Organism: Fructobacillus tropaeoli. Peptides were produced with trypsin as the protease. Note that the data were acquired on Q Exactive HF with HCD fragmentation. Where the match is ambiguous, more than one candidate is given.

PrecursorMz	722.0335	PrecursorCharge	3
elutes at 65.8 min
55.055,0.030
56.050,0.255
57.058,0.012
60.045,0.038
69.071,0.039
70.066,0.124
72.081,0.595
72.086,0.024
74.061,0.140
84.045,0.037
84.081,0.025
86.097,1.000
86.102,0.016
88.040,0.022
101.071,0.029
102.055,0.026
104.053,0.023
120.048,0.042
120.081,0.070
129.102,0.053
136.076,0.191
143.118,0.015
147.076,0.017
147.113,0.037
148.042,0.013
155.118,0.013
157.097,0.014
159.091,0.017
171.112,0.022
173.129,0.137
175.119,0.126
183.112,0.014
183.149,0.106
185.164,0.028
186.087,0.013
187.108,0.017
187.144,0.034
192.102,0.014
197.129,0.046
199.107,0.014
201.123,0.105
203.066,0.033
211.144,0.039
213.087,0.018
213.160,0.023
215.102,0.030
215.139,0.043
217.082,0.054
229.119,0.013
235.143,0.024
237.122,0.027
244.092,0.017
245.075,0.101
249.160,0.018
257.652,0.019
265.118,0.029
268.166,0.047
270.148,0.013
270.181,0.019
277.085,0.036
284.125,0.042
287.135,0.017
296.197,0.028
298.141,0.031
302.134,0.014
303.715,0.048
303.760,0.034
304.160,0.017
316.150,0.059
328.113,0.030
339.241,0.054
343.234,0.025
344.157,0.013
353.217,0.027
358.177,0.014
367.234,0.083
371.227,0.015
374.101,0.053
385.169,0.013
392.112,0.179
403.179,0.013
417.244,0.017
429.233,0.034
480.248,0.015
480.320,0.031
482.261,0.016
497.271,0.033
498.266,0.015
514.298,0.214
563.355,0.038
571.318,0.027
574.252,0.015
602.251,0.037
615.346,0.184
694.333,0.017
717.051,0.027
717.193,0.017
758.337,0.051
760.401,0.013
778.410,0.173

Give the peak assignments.
y1: 175.12
y2: 304.16
y3: 417.24
y4: 514.30
y4^2+: 257.65
y5: 615.35
y6: 778.41
b2: 245.08
b3: 392.11
b5: 602.25
b7: 758.34
y2-NH3: 287.14
y4-NH3: 497.27
y6-H2O: 760.40
b3-CH4SO: 328.11
b3-H2O: 374.10
a1: 88.04
a2: 217.08
a5: 574.25
int. GV-CO: 129.10
int. IG-CO: 143.12
int. GV: 157.10
int. IG: 171.11
int. TV-CO: 173.13
int. TV-H2O: 183.11
int. PI-CO: 183.15
int. VL-CO: 185.16
int. VD-CO: 187.11
int. LT-CO: 187.14
int. LT-H2O: 197.13
int. TP: 199.11
int. TV: 201.12
int. DS: 203.07
int. PI: 211.14
int. VL: 213.16
int. VD: 215.10
int. LT: 215.14
int. YT-CO: 237.12
int. YT: 265.12
int. PIG: 268.17
int. IGV: 270.18
int. EM(+15.99): 277.09
int. VDS-H2O: 284.13
int. TVD-H2O: 298.14
int. VDS: 302.13
int. TVD: 316.15
int. M(+15.99)PI: 358.18
int. PIGV: 367.23
int. GVLT: 371.23
int. TVDS: 403.18
int. LTVD: 429.23
int. PIGVL: 480.32
imm. S: 60.05
imm. P: 70.07
imm. V: 72.08
imm. T: 74.06
imm. E-H2O: 84.05
imm. L/I: 86.10
imm. E: 102.06
imm. M: 104.05
imm. Y: 136.08

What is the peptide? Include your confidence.
DEM(+15.99)PIGVLTVDSIYTPIER
Conf.: near certain

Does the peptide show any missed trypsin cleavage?
None.

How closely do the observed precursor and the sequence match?
Theoretical m/z 722.0329; mass error +0.8 ppm.

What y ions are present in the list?
y1, y2, y3, y4, y5 and y6.

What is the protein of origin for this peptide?
DNA-directed RNA polymerase subunit alpha (rpoA, A0A3F3H3N8), residues 157 to 175.